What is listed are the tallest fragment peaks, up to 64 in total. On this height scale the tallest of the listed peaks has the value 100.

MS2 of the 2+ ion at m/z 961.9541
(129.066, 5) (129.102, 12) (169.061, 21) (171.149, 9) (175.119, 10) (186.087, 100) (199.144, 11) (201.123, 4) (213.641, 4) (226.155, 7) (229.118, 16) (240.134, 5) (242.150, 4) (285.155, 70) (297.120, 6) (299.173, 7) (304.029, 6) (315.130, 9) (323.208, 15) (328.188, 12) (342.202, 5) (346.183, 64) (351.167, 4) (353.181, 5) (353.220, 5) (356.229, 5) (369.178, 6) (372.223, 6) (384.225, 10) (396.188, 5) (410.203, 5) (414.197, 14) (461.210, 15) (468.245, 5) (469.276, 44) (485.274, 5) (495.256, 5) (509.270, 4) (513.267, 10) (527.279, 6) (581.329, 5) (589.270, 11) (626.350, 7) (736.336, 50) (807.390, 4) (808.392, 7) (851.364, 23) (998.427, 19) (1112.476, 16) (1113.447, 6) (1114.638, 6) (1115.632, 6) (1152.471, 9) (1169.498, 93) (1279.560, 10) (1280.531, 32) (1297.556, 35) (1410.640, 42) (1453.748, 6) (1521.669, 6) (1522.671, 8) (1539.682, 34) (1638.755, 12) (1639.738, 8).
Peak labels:
175.119  y1 +R
346.183  y3 +GN
461.210  y4 +D
589.270  y5 +Q
736.336  y6 +F
851.364  y7 +D
998.427  y8 +F
1112.476  y9 +N
1169.498  y10 +G
1297.556  y11 +Q
1410.640  y12 +L
1539.682  y13 +E
1638.755  y14 +V
186.087  b2 +GQ
285.155  b3 +V
384.225  b4 +V
513.267  b5 +E
626.350  b6 +L
1152.471  y10-NH3
1280.531  y11-NH3
1521.669  y13-H2O
169.061  b2-NH3
495.256  b5-H2O
356.229  a4
485.274  a5
171.149  internal-VV-CO
199.144  internal-VV
201.123  internal-VE-CO
229.118  internal-VE
242.150  internal-LQ
299.173  internal-LQG
328.188  internal-VVE
342.202  internal-VEL
1522.671  y13-H2O iso1
Best hit: GQVVELQGNFDFQDGNR, very high, 99%
Modified residues: none; Molecular formula: C82H123N25O29; Error: +0.9 ppm; Intensity explained: 77%; Cleavages seen: 14 of 16; Protein: Pyridine nucleotide-disulfide oxidoreductase (trxB_2, A0AAI8ML46); Location: 59-75; Measured neutral mass: 1921.894 Da

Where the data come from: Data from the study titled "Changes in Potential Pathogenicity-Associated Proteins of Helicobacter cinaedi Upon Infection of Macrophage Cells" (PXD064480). Source organism: Helicobacter cinaedi CCUG 18818 = ATCC BAA-847. Proteins were cut into peptides with trypsin. The instrument used was Q Exactive HF.